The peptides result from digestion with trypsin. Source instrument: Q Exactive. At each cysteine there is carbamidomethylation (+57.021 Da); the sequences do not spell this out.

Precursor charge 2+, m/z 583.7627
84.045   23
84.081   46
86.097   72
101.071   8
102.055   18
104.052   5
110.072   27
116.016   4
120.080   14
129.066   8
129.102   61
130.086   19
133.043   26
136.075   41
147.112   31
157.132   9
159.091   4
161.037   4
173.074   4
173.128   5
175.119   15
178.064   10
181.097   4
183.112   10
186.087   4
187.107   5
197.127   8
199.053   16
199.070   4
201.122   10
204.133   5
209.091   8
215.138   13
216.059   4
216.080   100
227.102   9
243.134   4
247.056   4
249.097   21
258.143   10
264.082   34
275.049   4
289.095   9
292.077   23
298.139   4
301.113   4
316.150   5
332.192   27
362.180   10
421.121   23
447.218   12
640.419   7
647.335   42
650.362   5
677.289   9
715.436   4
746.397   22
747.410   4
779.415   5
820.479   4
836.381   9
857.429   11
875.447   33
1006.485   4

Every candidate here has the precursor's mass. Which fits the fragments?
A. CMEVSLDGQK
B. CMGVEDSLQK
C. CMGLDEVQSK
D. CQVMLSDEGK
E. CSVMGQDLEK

A, CMEVSLDGQK. Matching the b and y ions to the spectrum gives 9 for A, 4 for B, 4 for C, 4 for D and 2 for E.

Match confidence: 99%
Labelled peaks: 84.045: immonium E-H2O; 84.081: immonium K-NH3; 86.097: immonium L/I; 101.071: immonium Q; 102.055: immonium E; 104.052: immonium M; 129.102: y1-H2O; 130.086: y1-NH3; 133.043: a1; 147.112: y1; 258.143: y2-NH3; 264.082: a2; 292.077: b2; 298.139: internal-EVS-H2O; 301.113: internal-DGQ; 316.150: internal-EVS; 332.192: y3; 421.121: b3; 447.218: y4; 647.335: y6; 746.397: y7; 857.429: y8-H2O; 875.447: y8; 1006.485: y9